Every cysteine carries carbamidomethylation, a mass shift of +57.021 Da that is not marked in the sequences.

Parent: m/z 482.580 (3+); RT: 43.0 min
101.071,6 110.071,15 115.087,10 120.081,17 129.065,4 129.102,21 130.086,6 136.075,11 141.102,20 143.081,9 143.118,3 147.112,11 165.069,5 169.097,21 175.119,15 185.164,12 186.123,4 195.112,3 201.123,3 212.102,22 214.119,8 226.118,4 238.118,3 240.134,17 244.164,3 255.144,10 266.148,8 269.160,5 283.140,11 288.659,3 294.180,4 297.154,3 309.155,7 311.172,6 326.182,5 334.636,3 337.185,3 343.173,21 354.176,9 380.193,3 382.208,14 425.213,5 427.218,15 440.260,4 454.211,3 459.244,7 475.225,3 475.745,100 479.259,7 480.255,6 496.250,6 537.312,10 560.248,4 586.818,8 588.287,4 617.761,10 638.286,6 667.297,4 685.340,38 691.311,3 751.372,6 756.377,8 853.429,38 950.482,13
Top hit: GGPAAAAPPAPEHFR (99%)
Elemental formula: C65H96N20O18
Intensity explained: 73%
Bonds covered: 11 of 14
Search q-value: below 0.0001
Protein's organism: Marchantia polymorpha
Neutral mass: 1444.718 Da
Explained peaks: 475.75 [y8++], 685.34 [y5], 853.43 [y7], 212.10 [b3], 343.17 [y5++], 169.10 [int PA], 141.10 [int PA-CO], 240.13 [int PAA], 120.08 [imm(F)], 175.12 [y1], 427.22 [y7++], 110.07 [imm(H)], 382.21 [int PAAAA], 950.48 [y8], 283.14 [b4], 255.14 [a4], 115.09 [int AA-CO], 143.08 [int AA], 354.18 [b5], 756.38 [y6], 266.15 [int APP], 214.12 [int AAA], 479.26 [int PAAAAP], 459.24 [y3], 496.25 [b7], 311.17 [int PAAA], 326.18 [a5], 425.21 [b6], 588.29 [y4], 226.12 [int GPA], 297.15 [int GPAA], 337.19 [int AAPP], 195.11 [int PP]

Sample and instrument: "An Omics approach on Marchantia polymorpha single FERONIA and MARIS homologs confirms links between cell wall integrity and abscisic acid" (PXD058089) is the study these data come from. The material is from Marchantia polymorpha. The sample: run type: fraction series; material: thallus with rhizoids; pooled conditions: Tak-1, Tak-2, Mpfer-1, Mpmri-1; extract: strong cation exchange fractionation; fraction: SCX fraction 8. Enzymatic digestion was performed using trypsin. Recorded with HCD fragmentation (instrument: Q Exactive Plus).